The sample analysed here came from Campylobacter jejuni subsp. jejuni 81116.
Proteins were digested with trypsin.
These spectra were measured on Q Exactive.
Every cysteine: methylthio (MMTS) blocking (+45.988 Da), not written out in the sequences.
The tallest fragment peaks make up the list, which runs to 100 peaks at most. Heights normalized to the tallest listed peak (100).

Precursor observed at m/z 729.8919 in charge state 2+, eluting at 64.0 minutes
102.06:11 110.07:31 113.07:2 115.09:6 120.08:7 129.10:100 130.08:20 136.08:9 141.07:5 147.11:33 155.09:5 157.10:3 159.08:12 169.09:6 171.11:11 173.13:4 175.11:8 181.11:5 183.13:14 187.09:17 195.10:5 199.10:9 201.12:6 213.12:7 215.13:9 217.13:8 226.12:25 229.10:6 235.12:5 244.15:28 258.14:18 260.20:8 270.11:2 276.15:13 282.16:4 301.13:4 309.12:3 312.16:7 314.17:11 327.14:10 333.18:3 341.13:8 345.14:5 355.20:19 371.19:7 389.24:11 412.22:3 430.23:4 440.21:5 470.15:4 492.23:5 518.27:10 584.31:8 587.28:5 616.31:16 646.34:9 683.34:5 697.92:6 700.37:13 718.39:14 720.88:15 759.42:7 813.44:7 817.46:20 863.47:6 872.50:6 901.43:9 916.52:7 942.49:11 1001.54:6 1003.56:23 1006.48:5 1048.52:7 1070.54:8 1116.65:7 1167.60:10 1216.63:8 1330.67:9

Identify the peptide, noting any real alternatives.
KNNTEIIEQLEK, 99%

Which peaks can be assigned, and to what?
y1-H2O	129.10
y1	147.11
b2-NH3	226.12
y2	276.15
int NTE	345.14
int IEQ	371.19
y3	389.24
b5	587.28
y5	646.34
b6-NH3	683.34
b6	700.37
parent-H2O++	720.88
y6	759.42
b7	813.44
y7	872.50
b8	942.49
y8	1001.54
b9	1070.54
y10	1216.63
y11	1330.67

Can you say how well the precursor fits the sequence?
The theoretical m/z is 729.8936, which gives an error of -2.3 ppm.

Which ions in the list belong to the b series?
b5, b6, b7, b8 and b9.

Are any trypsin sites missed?
Total missed: 1 (after K1).

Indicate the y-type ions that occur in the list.
y1, y2, y3, y5, y6, y7, y8, y10 and y11.